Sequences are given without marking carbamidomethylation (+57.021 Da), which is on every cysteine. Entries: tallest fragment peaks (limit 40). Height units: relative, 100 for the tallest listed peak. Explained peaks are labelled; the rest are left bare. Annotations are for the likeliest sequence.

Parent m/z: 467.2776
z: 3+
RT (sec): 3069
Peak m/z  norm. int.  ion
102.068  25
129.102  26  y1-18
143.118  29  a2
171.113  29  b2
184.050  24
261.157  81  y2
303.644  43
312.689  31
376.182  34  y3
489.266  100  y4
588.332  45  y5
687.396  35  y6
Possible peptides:
* LGLGSLTAVVIDNK	90%
Modified residues: none | Molecular formula: C62H110N16O20 | Matched intensity: 76% | Bonds covered: 6 of 13 | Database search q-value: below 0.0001 | Protein match: Transketolase (RAM_03325, A0A9R0NRC3) | Residues: 157-170 | Species: Amycolatopsis mediterranei

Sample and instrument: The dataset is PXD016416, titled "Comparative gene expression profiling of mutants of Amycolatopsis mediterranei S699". Sample origin: Amycolatopsis mediterranei S699. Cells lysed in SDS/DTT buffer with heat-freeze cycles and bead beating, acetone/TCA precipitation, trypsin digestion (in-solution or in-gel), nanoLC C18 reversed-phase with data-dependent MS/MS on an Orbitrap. Conditions of this sample: material: cells. The digest was prepared with trypsin. MS used: Q Exactive.